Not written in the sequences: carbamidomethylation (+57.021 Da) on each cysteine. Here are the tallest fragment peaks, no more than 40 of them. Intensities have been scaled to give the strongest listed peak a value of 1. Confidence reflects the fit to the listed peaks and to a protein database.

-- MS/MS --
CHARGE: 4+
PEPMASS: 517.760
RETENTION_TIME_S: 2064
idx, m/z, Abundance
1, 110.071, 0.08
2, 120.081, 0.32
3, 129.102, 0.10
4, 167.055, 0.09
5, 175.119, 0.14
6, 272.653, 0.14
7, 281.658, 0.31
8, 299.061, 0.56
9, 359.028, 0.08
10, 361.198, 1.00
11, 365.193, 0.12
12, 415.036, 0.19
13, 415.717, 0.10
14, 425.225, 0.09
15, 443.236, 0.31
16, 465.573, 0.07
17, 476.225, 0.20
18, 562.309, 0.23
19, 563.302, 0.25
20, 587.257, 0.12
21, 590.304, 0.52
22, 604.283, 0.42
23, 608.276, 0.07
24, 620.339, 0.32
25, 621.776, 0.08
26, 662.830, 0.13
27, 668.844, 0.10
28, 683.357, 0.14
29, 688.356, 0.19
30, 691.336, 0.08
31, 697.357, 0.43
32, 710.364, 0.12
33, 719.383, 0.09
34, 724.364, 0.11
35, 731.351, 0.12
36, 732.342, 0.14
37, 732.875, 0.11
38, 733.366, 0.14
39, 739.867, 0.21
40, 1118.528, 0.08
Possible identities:
  ARQSFPGPRQPNGAQDWR - confident
Molecular formula: C89H134N32O26
Matched intensity: 64%
Bonds covered: 11 of 17
From protein: Proline and serine-rich protein 2 (PROSER2, Q86WR7)
Location: 379-396
Taxon: Homo sapiens
Observed mass: 2067.011 Da
Order not fixed by the main ion series: A1-S4, P8-Q10, P11-N12
Peak assignments: 175.119 is y1; 361.198 is y2; 476.225 is y3; 604.283 is y4; 732.342 is y6; 662.830 is y11(2+); 691.336 is y12(2+); 739.867 is y13(2+); 443.236 is b4; 590.304 is b5; 563.302 is b10(2+); 668.844 is b12(2+); 697.357 is b13(2+); 732.875 is b14(2+); 587.257 is y4-17; 731.351 is y13-17(2+); 425.225 is b4-18; 688.356 is b13-18(2+); 724.364 is b14-17(2+); 562.309 is a5; 120.081 is imm F

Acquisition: Sample from Homo sapiens. enzyme=trypsin. The spectra were recorded with HCD fragmentation.